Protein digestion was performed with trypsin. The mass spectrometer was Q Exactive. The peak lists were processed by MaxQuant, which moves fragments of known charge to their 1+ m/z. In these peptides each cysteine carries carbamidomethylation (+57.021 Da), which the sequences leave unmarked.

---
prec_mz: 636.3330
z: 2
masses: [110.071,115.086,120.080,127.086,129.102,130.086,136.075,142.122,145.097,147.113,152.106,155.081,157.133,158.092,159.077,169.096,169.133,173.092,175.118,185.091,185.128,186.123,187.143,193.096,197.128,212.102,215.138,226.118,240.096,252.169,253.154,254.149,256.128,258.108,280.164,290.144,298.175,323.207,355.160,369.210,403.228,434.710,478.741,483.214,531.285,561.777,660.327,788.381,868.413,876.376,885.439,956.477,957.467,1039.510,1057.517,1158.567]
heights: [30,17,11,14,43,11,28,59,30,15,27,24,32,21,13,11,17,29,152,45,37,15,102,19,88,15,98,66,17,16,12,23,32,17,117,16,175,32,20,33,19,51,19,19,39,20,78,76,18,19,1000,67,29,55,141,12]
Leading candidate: LTTAPQEQLDR (confident)
Molecular formula: C53H90N16O20
Mass error: -0.2 ppm
Identified fragments:
int(TA-CO)	145.097
int(TA-H2O)	155.081
y1-NH3+	158.092
int(AP)	169.096
int(TA)	173.092
y1+	175.118
a2+	187.143
b2-H2O+	197.128
b2+	215.138
int(PQ)	226.118
int(QE-H2O)	240.096
int(QE)	258.108
y2+	290.144
b3-H2O+	298.175
int(PQE)	355.160
b4-H2O+	369.210
y3+	403.228
y7-NH3++	434.710
y8++	478.741
int(PQEQ)	483.214
y4+	531.285
y5+	660.327
y6+	788.381
y7-NH3+	868.413
y7+	885.439
y8+	956.477
y9-H2O+	1039.510
y9+	1057.517
y10+	1158.567